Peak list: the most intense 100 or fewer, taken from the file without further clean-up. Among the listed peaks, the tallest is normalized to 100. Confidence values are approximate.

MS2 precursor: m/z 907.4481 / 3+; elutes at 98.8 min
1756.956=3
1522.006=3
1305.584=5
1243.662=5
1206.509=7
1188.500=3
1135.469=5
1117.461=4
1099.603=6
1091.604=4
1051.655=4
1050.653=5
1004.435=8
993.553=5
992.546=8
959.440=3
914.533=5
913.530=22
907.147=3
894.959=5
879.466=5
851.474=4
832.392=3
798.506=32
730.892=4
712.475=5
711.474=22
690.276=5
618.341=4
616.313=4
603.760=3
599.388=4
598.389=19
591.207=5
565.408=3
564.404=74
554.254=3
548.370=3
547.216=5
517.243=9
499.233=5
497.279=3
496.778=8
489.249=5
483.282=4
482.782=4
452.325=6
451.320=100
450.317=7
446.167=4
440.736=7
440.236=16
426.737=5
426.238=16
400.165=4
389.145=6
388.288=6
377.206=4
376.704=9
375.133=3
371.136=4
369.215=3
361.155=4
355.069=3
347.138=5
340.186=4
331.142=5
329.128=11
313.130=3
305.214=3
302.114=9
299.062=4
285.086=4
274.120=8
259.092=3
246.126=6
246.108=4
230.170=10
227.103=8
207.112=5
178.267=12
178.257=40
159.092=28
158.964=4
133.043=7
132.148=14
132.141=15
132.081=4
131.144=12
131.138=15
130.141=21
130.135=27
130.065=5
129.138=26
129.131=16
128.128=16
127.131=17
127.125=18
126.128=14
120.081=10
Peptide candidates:
1) VSC[+57.0215]LGVTDDGMAVATGSWDSFLK[+304.2071]: 0.99
Modifications: carbamidomethylation on C3 and a TMTpro tag on K23; Molecular formula: C112[13C]7H187N27[15N]2O39S2; Monoisotopic mass: 2719.3158 Da; Explained intensity: 68%; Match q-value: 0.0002; Precursor neutral mass: 2719.322 Da; Residues whose order the peaks leave open: V1-C3, L4-G5, T7-D8, D9-G10, A14-T15, G16-S17
Explained peaks:
y1: 451.32
y2: 564.40
y3: 711.47
y4: 798.51
y5: 913.53
y6: 1099.60
y8: 1243.66
b3: 347.14
b5: 517.24
b6: 616.31
b8: 832.39
b10: 1004.44
b11: 1135.47
b12: 1206.51
b13: 1305.58
b3-H2O: 329.13
b5-H2O: 499.23
b11-H2O: 1117.46
b12-H2O: 1188.50
a5: 489.25
internal TGS: 246.11
internal C[+57.0215]L-CO: 246.13
internal C[+57.0215]L: 274.12
internal WD: 302.11
internal C[+57.0215]LG: 331.14
internal SC[+57.0215]L: 361.16
internal SWD-H2O: 371.14
internal DGMA: 375.13
internal SWD: 389.15
internal GSWD: 446.17
F immonium: 120.08
C(cam) immonium: 133.04
W immonium: 159.09
whole tag: 305.21
reporter: 126.13
reporter: 127.13
reporter: 127.13
reporter: 128.13
reporter: 129.13
reporter: 129.14
reporter: 130.14
reporter: 130.14
reporter: 131.14
reporter: 131.14
reporter: 132.14
reporter: 132.15
y1 iso1: 452.33
y2 iso1: 565.41
y3 iso1: 712.48
y5 iso1: 914.53

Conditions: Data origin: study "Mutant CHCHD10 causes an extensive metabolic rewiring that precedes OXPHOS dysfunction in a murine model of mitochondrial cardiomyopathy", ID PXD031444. Taxon: Mus musculus. The peptides come from proteins digested with trypsin. Instrument: Orbitrap Fusion Lumos, HCD.